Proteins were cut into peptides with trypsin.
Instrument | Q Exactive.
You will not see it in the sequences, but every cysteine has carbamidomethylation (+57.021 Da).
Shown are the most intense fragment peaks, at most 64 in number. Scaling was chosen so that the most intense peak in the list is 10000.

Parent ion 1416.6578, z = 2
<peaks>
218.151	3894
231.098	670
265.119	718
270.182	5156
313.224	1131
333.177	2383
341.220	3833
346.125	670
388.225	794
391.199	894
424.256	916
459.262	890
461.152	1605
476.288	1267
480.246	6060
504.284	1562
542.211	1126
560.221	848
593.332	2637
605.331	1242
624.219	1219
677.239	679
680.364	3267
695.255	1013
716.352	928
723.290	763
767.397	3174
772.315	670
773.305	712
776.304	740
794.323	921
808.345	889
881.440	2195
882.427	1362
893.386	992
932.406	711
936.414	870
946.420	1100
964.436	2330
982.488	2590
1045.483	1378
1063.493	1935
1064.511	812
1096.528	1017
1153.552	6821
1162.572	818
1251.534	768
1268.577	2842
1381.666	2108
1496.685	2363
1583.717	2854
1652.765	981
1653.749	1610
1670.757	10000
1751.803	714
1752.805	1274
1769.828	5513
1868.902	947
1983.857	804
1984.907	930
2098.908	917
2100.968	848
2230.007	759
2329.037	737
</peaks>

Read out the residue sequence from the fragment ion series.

With m/z 1416.6578 and charge 2+, the precursor has a neutral mass of 2831.301 Da.

y series, C-terminal residue first, counted from water plus a proton (19.018):
y2 218.151: +199.133 = possibly A + K
y3 333.177: +115.026 = D
y4 480.246: +147.069 = F
y5 593.332: +113.086 = L/I
y6 680.364: +87.032 = S
y7 767.397: +87.033 = S
y8 881.440: +114.043 = N
y9 982.488: +101.048 = T
y10 1096.528: +114.040 = N
y11 1153.552: +57.024 = G
y12 1268.577: +115.025 = a mass that would fit D
y13 1381.666: +113.089 = L/I
y14 1496.685: +115.019 = D
y15 1583.717: +87.032 = S
y16 1670.757: +87.040 = S
y17 1769.828: +99.071 = V
y18 1868.902: +99.074 = V
y(n) 2329.037: +460.135 = a gap, left open
MH+ - last y ion: 503.27 = a gap, left open

The b series is read from the N-terminus and starts from a proton (1.007):
b(n) 270.182: +269.175 = possibly L/I + R
b(n) 341.220: +71.038 = A
b(n) 504.284: +163.064 = Y
b(n) 605.331: +101.047 = T
b(n) 964.436: +359.105 = a gap, left open
b(n) 1063.493: +99.057 = V
b(n) 1162.572: +99.079 = V

Sequence with mass gaps: [269.175]AYT[359.105]VVSSDL[115.025]GNTNSSLFD[199.133]. I and L are not distinguished.

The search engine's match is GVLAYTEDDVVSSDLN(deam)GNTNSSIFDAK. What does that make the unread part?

GVL accounts for the 269.175 gap (calc. 269.174).
EDD accounts for the 359.105 gap (calc. 359.096).
N(deam) accounts for the 115.025 gap (calc. 115.027).
AK accounts for the 199.133 gap (calc. 199.132).
Whole peptide: calculated 2831.298 Da, measured 2831.301.

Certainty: 0.99
What each peak is: y16 at 1670.757, y11 at 1153.552, y4 at 480.246, y17 at 1769.828, b3 at 270.182, y2 at 218.151, b4 at 341.220, y6 at 680.364, y7 at 767.397, y15 at 1583.717, y12 at 1268.577, y5 at 593.332, y9 at 982.488, y3 at 333.177, y14 at 1496.685, b9 at 964.436, y8 at 881.440, y13 at 1381.666, b10 at 1063.493, internal-TEDD at 461.152, b5 at 504.284, b10-H2O at 1045.483, y17-NH3 at 1752.805, a5 at 476.288, b6 at 605.331, a4 at 313.224, b9-H2O at 946.420, y10 at 1096.528, y18 at 1868.902, b11 at 1162.572, y22 at 2329.037, internal-YT at 265.119, y17-H2O at 1751.803, internal-TE at 231.098, internal-TED at 346.125